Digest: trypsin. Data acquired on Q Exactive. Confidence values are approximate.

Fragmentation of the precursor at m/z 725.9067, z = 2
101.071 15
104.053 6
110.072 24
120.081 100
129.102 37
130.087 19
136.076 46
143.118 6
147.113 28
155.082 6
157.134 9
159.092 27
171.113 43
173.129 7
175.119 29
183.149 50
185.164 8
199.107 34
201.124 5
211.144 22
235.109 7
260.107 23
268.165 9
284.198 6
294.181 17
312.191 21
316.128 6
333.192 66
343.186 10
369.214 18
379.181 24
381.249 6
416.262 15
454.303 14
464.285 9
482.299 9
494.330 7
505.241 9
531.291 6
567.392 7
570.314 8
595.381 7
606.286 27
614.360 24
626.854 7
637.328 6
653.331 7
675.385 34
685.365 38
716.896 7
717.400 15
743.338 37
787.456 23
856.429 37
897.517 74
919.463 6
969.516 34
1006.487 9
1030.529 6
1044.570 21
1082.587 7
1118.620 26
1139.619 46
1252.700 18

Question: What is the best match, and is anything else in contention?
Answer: TPLGLLLHTGDWK (99%)

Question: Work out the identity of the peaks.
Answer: y2 = 333.19, int. PL-CO = 183.15, y10 = 1139.62, a2 = 171.11, y6 = 743.34, y7 = 856.43, y1-H2O = 129.10, y12^2+ = 675.39, y8 = 969.52, b2 = 199.11, y1 = 147.11, y5 = 606.29, immonium W = 159.09, b11 = 1118.62, immonium H = 110.07, int. PL = 211.14, b3 = 312.19, y1-NH3 = 130.09, b4 = 369.21, y11 = 1252.70, b3-H2O = 294.18, precursor-NH3^2+ = 717.40, a5 = 454.30, b5 = 482.30, int. PLG = 268.17, b5-H2O = 464.29, y4 = 505.24, y10^2+ = 570.31, y11^2+ = 626.85, b6 = 595.38, int. PLGLL = 494.33, y9 = 1082.59, precursor-H2O^2+ = 716.90, a3 = 284.20, int. PLGL = 381.25